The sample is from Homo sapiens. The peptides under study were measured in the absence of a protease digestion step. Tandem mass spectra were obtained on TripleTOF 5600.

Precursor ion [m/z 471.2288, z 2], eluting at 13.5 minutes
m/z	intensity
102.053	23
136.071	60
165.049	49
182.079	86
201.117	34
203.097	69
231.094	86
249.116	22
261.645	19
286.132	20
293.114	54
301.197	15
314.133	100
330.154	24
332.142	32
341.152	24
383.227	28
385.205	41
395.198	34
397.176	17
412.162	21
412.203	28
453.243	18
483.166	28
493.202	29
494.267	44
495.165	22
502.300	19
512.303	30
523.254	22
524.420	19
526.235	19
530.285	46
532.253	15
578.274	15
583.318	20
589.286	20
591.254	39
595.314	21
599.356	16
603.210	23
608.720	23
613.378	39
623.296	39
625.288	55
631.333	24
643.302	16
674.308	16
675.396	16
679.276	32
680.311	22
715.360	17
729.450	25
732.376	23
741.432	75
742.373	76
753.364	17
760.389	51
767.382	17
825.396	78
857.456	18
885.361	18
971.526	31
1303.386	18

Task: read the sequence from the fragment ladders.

The precursor, m/z 471.2288 with charge state 2+, has neutral mass 940.443 Da.

The b series is read from the N-terminus and starts from a proton (1.007):
b2 231.094: +230.087 = possibly E + T
b3 332.142: +101.048 = T
b5 530.285: +198.143 = possibly V + V
b6 631.333: +101.048 = T
b7 760.389: +129.056 = E
Taking water and the last b ion from MH+ leaves 163.05 = Y

Combined: {230.087}T{198.143}TEY. These steps give only the mass of each gap.

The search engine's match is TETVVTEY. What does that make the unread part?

230.087 = TE (calculated 230.090)
198.143 = VV (calculated 198.137)
Whole peptide: calculated 940.439 Da, measured 940.443.

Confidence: strong
Lower-ranked matches: TETISEVY, very weak
Peak annotations, assuming the first:
102.053,E immonium
182.079,y1
203.097,a2
231.094,b2
293.114,y2-H2O
314.133,b3-H2O
332.142,b3
412.162,y3
530.285,b5
631.333,b6
732.376,a7
742.373,b7-H2O
760.389,b7